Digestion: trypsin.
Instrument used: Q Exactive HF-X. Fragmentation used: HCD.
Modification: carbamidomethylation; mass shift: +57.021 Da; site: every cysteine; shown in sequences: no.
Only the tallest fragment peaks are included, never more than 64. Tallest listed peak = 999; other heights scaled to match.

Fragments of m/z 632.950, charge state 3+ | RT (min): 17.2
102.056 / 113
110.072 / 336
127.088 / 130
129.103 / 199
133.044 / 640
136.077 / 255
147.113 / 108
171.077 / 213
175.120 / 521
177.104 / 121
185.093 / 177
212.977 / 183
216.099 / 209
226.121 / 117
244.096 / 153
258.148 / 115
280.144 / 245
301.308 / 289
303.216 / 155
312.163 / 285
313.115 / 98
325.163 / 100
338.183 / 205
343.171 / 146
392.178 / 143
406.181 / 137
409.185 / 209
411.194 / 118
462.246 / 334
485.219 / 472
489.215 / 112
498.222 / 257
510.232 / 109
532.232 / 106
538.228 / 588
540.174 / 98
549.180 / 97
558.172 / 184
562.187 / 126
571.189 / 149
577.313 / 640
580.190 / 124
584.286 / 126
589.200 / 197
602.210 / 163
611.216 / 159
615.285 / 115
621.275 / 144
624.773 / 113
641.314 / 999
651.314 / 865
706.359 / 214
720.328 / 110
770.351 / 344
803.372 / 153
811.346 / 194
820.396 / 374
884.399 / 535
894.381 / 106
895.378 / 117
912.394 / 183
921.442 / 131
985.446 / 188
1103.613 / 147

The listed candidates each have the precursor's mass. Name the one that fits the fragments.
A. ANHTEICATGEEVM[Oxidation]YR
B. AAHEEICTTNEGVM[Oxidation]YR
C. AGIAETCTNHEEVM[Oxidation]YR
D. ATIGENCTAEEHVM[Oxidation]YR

It's B: AAHEEICTTNEGVM[Oxidation]YR.

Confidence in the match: secure
Ions assigned: [(175.120, "y1"), (338.183, "y2"), (485.219, "y3"), (584.286, "y4"), (641.314, "y5"), (770.351, "y6"), (884.399, "y7"), (985.446, "y8"), (280.144, "b3"), (409.185, "b4"), (538.228, "b5"), (651.314, "b6"), (811.346, "b7"), (406.181, "b7²⁺"), (912.394, "b8"), (577.313, "y5-CH4SO"), (706.359, "y6-CH4SO"), (820.396, "y7-CH4SO"), (921.442, "y8-CH4SO"), (894.381, "b8-H2O"), (498.222, "b9-H2O²⁺"), (510.232, "a5"), (216.099, "internal TN"), (244.096, "internal NE"), (102.056, "E immonium"), (110.072, "H immonium"), (133.044, "C(cam) immonium"), (136.077, "Y immonium"), (895.378, "b8-H2O M+1")]